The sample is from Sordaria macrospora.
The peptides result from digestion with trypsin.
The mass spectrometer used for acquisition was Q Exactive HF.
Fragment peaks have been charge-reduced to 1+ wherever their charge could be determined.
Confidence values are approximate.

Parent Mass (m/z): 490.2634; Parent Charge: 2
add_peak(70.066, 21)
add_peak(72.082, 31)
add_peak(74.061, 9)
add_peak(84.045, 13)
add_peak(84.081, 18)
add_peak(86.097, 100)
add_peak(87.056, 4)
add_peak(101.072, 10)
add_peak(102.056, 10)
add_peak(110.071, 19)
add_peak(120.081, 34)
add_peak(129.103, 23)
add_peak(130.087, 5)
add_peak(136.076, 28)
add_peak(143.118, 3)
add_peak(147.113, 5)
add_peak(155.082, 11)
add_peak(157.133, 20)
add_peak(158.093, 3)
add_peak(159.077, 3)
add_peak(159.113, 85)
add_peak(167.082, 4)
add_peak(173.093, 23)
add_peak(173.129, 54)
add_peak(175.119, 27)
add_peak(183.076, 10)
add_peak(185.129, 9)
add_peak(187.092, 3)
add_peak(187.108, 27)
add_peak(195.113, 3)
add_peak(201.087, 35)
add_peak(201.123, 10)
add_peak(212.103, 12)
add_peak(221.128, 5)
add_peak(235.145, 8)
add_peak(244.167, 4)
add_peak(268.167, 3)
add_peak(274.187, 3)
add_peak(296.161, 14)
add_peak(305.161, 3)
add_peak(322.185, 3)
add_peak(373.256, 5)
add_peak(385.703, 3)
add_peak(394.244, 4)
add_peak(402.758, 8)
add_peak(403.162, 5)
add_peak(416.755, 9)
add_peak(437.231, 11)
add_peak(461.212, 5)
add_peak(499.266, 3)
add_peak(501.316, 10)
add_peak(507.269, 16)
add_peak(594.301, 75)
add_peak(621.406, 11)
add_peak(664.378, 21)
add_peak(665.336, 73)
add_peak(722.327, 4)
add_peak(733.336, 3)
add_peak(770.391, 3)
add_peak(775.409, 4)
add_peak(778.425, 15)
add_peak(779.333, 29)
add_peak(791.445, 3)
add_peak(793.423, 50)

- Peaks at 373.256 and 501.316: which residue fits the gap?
  The observed gap, 128.060, agrees with the residue mass of glutamine (Q), 128.059.

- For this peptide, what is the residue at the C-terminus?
  It is arginine (R).

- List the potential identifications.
  SVEYQVVR - almost certain

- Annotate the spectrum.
  72.082: Imm-V | 84.045: Imm-E-H2O | 101.072: Imm-Q | 102.056: Imm-E | 136.076: Imm-Y | 158.093: y1-NH3 | 159.113: a2 | 175.119: y1 | 187.108: b2 | 274.187: y2 | 373.256: y3 | 501.316: y4 | 664.378: y5 | 775.409: y6-H2O | 793.423: y6